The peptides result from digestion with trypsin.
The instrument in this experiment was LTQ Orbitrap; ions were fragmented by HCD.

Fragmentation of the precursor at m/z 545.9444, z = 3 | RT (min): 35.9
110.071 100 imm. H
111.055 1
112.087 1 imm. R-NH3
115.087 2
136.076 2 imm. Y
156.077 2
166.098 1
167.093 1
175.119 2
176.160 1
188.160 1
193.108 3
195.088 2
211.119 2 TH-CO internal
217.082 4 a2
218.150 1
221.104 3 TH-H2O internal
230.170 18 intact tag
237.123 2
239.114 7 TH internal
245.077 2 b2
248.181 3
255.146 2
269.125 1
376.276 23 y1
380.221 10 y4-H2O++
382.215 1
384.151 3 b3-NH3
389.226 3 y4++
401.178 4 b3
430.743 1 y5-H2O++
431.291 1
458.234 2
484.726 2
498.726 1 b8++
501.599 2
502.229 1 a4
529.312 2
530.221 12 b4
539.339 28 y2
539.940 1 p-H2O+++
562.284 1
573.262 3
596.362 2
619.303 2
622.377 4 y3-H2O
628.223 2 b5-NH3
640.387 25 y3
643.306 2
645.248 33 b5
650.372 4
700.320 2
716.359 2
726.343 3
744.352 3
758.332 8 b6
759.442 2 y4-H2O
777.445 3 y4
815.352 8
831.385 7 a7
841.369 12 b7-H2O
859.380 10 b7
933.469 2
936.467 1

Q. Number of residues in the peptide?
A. Its length is 11 residues.

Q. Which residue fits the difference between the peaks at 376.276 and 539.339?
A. The gap is 163.063, which matches tyrosine (Y), residue mass 163.063.

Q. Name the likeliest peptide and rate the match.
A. DEREDITHTYK[TMT6plex]
Match probability: 0.99

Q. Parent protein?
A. Protein-glutamine gamma-glutamyltransferase 2 (TGM2, P21980), residues 434 to 444.

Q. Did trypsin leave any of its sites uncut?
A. Yes: after R3 (1 in all).

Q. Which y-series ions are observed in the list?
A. y1, y2, y3 and y4.

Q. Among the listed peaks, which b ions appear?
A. b2, b3, b4, b5, b6, b7 and b8.